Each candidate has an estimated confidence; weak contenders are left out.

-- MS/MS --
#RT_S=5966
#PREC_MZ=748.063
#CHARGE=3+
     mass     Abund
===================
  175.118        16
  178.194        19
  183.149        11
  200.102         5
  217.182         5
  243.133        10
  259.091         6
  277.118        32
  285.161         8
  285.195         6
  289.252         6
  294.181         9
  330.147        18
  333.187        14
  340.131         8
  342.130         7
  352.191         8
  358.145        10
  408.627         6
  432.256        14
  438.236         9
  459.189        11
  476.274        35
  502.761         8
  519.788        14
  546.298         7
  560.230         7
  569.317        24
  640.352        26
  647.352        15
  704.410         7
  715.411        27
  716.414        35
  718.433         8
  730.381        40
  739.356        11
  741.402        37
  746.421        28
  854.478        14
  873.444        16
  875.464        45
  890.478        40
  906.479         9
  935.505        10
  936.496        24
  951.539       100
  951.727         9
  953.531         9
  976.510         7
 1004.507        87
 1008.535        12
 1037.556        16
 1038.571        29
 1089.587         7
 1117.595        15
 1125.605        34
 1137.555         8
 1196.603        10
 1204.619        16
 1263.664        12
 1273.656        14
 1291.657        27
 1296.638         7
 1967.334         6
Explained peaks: 175.118 y1; 333.187 y3; 432.256 y4; 569.317 y5; 285.161 y5^2+; 640.352 y6; 741.402 y7; 854.478 y8; 951.539 y9; 476.274 y9^2+; 1038.571 y10; 519.788 y10^2+; 1125.605 y11; 546.298 b4; 647.352 b5; 746.421 b6; 875.464 b7; 438.236 b7^2+; 1004.507 b8; 1117.595 b9; 1204.619 b10; 1291.657 b11; 1273.656 b11-H2O; 1089.587 a9; 243.133 internal EL; 259.091 internal EE; 277.118 internal FE
Peptide: [Formyl]-KLFETVEELSSPLTAHVTGR (45%) or KLFET[Formyl]VEELSSPLTAHVTGR (20%)
Precursor neutral mass: 2241.167 Da

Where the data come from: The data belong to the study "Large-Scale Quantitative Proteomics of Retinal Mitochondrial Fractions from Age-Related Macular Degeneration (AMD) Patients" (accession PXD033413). Source species: Homo sapiens. The sample: material: retinal pigment epithelium, organelle-enriched fraction; clinical group: no AMD (Minnesota Grading System stage 1). The digesting enzyme was trypsin. Instrument for these spectra: Orbitrap Fusion Lumos.